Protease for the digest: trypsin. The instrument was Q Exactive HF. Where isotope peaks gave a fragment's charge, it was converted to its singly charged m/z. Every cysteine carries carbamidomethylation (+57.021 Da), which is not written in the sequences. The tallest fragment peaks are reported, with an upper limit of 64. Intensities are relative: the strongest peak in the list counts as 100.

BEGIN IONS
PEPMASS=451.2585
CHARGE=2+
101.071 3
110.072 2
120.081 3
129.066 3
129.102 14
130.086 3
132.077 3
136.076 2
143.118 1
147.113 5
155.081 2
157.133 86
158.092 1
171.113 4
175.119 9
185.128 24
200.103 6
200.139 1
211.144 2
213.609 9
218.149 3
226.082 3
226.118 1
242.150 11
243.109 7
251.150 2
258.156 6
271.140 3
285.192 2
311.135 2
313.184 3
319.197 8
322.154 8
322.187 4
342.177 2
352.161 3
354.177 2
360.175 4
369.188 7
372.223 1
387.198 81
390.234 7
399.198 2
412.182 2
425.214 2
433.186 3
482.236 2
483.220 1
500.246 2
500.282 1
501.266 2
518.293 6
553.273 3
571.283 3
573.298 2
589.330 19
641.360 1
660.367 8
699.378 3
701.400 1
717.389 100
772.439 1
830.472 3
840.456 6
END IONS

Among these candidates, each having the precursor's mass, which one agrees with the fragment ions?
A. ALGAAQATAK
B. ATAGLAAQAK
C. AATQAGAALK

Best fit: A
b and y ions matched to peaks: 12 for A, 3 for B and 4 for C.

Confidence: 99%
Annotated peaks:
ion	m/z
imm(Q)	101.071
internal GA	129.066
y1-H2O	129.102
y1-NH3	130.086
internal LG-CO	143.118
y1	147.113
a2	157.133
internal LG	171.113
b2	185.128
internal AQ	200.103
y2-H2O	200.139
y2	218.149
b3	242.150
internal AAQ	271.140
a4	285.192
b4	313.184
y3	319.197
internal AAQA	342.177
y4-H2O	372.223
y4	390.234
y5-H2O	500.282
y5-NH3	501.266
y5	518.293
y6	589.330
y7	660.367
y8-H2O	699.378
y8	717.389
y9	830.472